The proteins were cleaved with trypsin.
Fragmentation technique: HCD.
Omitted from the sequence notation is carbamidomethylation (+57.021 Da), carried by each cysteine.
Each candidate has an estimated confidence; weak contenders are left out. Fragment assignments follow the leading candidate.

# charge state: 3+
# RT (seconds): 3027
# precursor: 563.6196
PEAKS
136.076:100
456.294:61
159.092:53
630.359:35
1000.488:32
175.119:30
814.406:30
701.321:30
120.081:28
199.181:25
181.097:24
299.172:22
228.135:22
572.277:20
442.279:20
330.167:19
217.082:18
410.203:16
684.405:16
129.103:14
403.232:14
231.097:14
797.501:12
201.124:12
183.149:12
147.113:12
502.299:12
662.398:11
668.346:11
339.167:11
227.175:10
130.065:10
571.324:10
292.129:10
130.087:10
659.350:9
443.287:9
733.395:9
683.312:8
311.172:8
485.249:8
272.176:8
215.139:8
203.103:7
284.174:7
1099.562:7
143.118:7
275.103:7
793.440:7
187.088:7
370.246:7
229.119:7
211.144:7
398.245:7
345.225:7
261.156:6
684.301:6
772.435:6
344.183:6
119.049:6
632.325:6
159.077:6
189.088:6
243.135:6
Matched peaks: y1-H2O 129.103; y1-NH3 130.087; imm(Y) 136.076; y1 147.113; imm(W) 159.092; internal GGL 228.135; b2-NH3 275.103; y2 284.174; b2 292.129; internal GGLA 299.172; internal LES 330.167; y4 485.249; y5 572.277; y6-H2O 683.312; y6-NH3 684.301; y6 701.321; y7 814.406; y8 1000.488; y9 1099.562
Putative IDs:
1. YQGGLAVWLESSNHK (prob. 0.99)
Modified residues: none
Theoretical neutral mass: 1687.8318 Da
Precursor mass error: +3.0 ppm
Order taken from the database: Y1-Q2, G3-A6, S12-N13